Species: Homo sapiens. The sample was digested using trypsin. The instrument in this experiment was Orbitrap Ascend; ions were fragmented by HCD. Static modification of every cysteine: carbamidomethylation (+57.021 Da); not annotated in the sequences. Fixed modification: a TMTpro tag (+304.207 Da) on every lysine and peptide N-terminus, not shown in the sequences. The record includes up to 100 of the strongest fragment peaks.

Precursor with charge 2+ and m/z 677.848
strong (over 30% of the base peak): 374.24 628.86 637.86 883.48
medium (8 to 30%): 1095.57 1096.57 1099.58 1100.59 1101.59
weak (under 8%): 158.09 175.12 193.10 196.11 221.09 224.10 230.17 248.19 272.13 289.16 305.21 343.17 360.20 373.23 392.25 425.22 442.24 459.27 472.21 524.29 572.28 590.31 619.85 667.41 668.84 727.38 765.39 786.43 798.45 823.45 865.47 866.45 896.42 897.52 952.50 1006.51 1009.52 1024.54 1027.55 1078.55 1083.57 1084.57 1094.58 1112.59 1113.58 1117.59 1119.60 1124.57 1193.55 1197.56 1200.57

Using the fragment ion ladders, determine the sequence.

The precursor has m/z 677.848 and charge 2+, which gives a neutral mass of 1353.681 Da.

y ions in order from the C-terminus, measured from water plus a proton (19.018):
y1 175.12: +156.10 = R
y? 289.16: +114.04 = perhaps N, or G + G
y? 360.20: +71.04 = A
y? 459.27: +99.07 = V
y? 590.31: +131.04 = M
y? 786.43: +196.12 = a gap, perhaps P + V
y? 883.48: +97.05 = P
Between the last y ion and the whole peptide (MH+): 471.21 = S(+79.97) with the terminal +304.21

Beginning at a proton (1.007), read the b ions from the N-terminus:
b1 472.21: +471.20 = S(+79.97) with the terminal +304.21
b? 765.39: +293.18 = a gap, perhaps H + R
b? 896.42: +131.03 = M

Combined: S(ph)P<196.12>MVA<114.04>R. These steps give only the mass of each gap.

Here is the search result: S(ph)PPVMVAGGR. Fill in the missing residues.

PV weighs 196.121, for the gap of 196.12.
GG weighs 114.043, for the gap of 114.04.
Its calculated mass is 1353.680 Da, and the precursor gives 1353.681.

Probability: 99%
Identified fragments: y1 (175.12), y3 (289.16), y4 (360.20), y5 (459.27), y6 (590.31), y8 (786.43), y9 (883.48), y9++ (442.24), b1 (472.21), b4 (765.39), b5 (896.42), y1-NH3 (158.09), y3-NH3 (272.13), y4-NH3 (343.17), y9-NH3 (866.45), b4-H3PO4 (667.41), b5-H3PO4 (798.45), b6-H3PO4 (897.52), p-H3PO4++ (628.86), p-H2O++ (668.84), internal-PPVM (425.22), internal-PPVMV (524.29), whole tag (305.21)